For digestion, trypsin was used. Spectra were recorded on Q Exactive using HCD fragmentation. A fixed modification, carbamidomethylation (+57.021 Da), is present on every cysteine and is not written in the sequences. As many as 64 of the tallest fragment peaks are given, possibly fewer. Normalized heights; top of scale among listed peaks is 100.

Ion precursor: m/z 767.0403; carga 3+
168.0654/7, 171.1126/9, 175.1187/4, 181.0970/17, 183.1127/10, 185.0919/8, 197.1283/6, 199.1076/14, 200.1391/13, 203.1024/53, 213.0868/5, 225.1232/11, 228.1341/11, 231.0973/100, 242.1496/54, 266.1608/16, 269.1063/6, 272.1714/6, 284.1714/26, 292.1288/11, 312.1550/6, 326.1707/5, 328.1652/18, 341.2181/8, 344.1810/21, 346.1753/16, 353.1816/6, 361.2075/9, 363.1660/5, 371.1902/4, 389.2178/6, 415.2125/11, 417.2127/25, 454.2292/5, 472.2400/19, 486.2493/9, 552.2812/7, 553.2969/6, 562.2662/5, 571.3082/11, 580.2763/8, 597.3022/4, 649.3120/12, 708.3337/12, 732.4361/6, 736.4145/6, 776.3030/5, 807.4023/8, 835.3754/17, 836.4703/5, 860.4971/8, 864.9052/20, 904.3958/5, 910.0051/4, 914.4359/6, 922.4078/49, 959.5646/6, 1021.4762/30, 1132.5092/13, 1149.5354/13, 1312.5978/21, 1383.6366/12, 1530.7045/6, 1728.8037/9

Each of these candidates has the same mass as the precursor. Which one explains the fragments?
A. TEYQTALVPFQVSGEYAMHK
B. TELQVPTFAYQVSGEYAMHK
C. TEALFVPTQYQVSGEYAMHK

Best fit: B
Ion types: b and y; matched: 10 for A, 18 for B and 10 for C.

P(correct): 99%
Fragment ions:
m/z 171.1126: int PT-CO
m/z 181.0970: int PT-H2O
m/z 197.1283: int VP
m/z 199.1076: int PT
m/z 200.1391: int QV-CO
m/z 203.1024: a2
m/z 213.0868: b2-H2O
m/z 228.1341: int QV
m/z 231.0973: b2
m/z 242.1496: int LQ
m/z 266.1608: y2-H2O
m/z 269.1063: int MH
m/z 284.1714: y2
m/z 292.1288: int YQ
m/z 326.1707: b3-H2O
m/z 328.1652: int PTF-H2O
m/z 341.2181: int LQV
m/z 344.1810: b3
m/z 346.1753: int PTF
m/z 353.1816: int ELQ-H2O
m/z 363.1660: int AYQ
m/z 371.1902: int ELQ
m/z 415.2125: y3
m/z 417.2127: int PTFA
m/z 454.2292: b4-H2O
m/z 472.2400: b4
m/z 486.2493: y4
m/z 553.2969: b5-H2O
m/z 571.3082: b5
m/z 580.2763: int PTFAY
m/z 649.3120: y5
m/z 708.3337: int PTFAYQ
m/z 835.3754: y7
m/z 864.9052: y15²⁺
m/z 904.3958: y8-H2O
m/z 914.4359: y16²⁺
m/z 922.4078: y8
m/z 1021.4762: y9
m/z 1132.5092: y10-NH3
m/z 1149.5354: y10
m/z 1312.5978: y11
m/z 1383.6366: y12
m/z 1530.7045: y13
m/z 1728.8037: y15